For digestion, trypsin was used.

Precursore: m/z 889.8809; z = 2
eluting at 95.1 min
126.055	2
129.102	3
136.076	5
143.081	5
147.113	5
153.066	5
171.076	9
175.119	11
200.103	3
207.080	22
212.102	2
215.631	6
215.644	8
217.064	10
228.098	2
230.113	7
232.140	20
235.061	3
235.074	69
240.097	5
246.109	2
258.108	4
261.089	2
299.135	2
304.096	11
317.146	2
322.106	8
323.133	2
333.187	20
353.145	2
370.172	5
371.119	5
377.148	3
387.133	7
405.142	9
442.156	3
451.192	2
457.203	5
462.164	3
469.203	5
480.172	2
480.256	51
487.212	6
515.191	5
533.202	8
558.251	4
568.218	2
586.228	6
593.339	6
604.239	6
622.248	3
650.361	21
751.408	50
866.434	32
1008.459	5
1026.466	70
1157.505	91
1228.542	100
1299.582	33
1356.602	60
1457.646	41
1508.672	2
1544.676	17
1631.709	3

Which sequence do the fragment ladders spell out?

Neutral precursor mass: 1777.747 Da, from m/z 889.8809 at charge 2+.

y series, read from the C-terminus, beginning at water plus a proton (19.018):
y1 175.119: +156.101 = R
y2 232.140: +57.021 = G
y3 333.187: +101.047 = T
y4 480.256: +147.069 = F
y5 593.339: +113.083 = L/I
y6 650.361: +57.022 = G
y7 751.408: +101.047 = T
y8 866.434: +115.026 = D
y9 1026.466: +160.032 = C(+57.02)
y10 1157.505: +131.039 = M
y11 1228.542: +71.037 = A
y12 1299.582: +71.040 = A
y13 1356.602: +57.020 = G
y14 1457.646: +101.044 = T
y15 1544.676: +87.030 = S
y16 1631.709: +87.033 = S
Going from the last y ion to the whole peptide (MH+): 147.05 = M(+15.99)

b series from the N-terminal end, starting value H+ (1.007):
b2 235.074: +234.067 = possibly M(+15.99) + S (order not shown)
b3 322.106: +87.032 = S
b5 480.172: +158.066 = possibly A + S, or G + T (order not shown)
b7 622.248: +142.076 = tentatively A + A

The match is M(+15.99)SSTGAAMC(+57.02)DTGIFTGR (calculated mass 1777.743 Da). The steps do not tell L from I, so the letters chosen there are not shown by the ladders.

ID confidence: very high, 99%
Labelled peaks: 175.119 = y1; 232.140 = y2; 333.187 = y3; 480.256 = y4; 593.339 = y5; 650.361 = y6; 751.408 = y7; 866.434 = y8; 1026.466 = y9; 1157.505 = y10; 1228.542 = y11; 1299.582 = y12; 1356.602 = y13; 1457.646 = y14; 1544.676 = y15; 1631.709 = y16; 235.074 = b2; 322.106 = b3; 480.172 = b5; 622.248 = b7; 1008.459 = y9-H2O; 171.076 = b2-CH4SO; 217.064 = b2-H2O; 258.108 = b3-CH4SO; 304.096 = b3-H2O; 405.142 = b4-H2O; 462.164 = b5-H2O; 487.212 = b6-CH4SO; 533.202 = b6-H2O; 558.251 = b7-CH4SO; 604.239 = b7-H2O; 207.080 = a2; 143.081 = AA internal; 200.103 = GAA internal; 212.102 = TGA-H2O internal; 228.098 = STG-H2O internal; 230.113 = TGA internal; 246.109 = STG internal; 317.146 = STGA internal